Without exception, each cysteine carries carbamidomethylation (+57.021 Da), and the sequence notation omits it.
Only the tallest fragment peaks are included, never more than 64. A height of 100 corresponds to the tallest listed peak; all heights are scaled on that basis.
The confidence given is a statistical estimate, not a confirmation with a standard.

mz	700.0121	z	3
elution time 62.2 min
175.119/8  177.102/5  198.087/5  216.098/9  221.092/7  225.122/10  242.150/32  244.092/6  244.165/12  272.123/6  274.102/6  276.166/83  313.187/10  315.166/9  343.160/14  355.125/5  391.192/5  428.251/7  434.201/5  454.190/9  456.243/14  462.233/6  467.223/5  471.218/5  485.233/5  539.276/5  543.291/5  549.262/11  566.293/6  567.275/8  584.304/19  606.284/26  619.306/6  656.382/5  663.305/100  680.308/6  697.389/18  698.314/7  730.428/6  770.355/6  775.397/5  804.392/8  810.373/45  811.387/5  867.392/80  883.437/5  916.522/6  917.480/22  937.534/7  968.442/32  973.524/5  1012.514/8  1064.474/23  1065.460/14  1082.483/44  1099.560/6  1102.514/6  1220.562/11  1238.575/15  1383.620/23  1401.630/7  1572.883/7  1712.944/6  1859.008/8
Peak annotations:
* 175.119 = y(1) +R
* 276.166 = y(2) +T
* 391.192 = y(3) +D
* 462.233 = y(4) +A
* 549.262 = y(5) +S
* 606.284 = y(6) +G
* 663.305 = y(7) +G
* 810.373 = y(8) +F
* 867.392 = y(9) +G
* 434.201 = y(9) 2+
* 968.442 = y(10) +T
* 1082.483 = y(11) +N
* 1238.575 = y(13) +GV
* 1401.630 = y(14) +Y
* 242.150 = b(2) +IQ
* 313.187 = b(3) +A
* 485.233 = b(5) +GD
* 584.304 = b(6) +V
* 697.389 = b(7) +I
* 917.480 = b(9) +YG
* 1064.474 = y(11)-H2O
* 1065.460 = y(11)-NH3
* 1220.562 = y(13)-H2O
* 1383.620 = y(14)-H2O
* 225.122 = b(2)-NH3
* 467.223 = b(5)-H2O
* 566.293 = b(6)-H2O
* 567.275 = b(6)-NH3
* 198.087 = int(NT-H2O)
* 216.098 = int(NT)
* 221.092 = int(YG)
* 244.092 = int(AGD)
* 272.123 = int(GDV)
* 274.102 = int(SAD)
* 315.166 = int(VNT)
* 343.160 = int(AGDV)
Candidate: IQAGDVIYGVNTGFGGSADTR
Assignment confidence: confident, 99%
Theoretical neutral mass: 2097.0127 Da | Share of listed intensity explained: 80% | Bond coverage: 18 of 20 | Source protein: Phenylalanine ammonia-lyase (SMACR_05651, A0A8S8ZFE3) | Protein's organism: Sordaria macrospora | Measured neutral mass: 2097.014 Da | Order taken from the database: I1-Q2, G4-D5

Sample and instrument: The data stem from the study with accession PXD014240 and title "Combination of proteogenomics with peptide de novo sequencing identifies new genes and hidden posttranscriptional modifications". The sample analysed here came from Sordaria macrospora. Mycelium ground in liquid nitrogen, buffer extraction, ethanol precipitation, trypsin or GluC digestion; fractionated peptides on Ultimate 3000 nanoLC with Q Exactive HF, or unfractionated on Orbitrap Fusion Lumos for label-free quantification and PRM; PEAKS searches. Digestion of the proteins employed trypsin.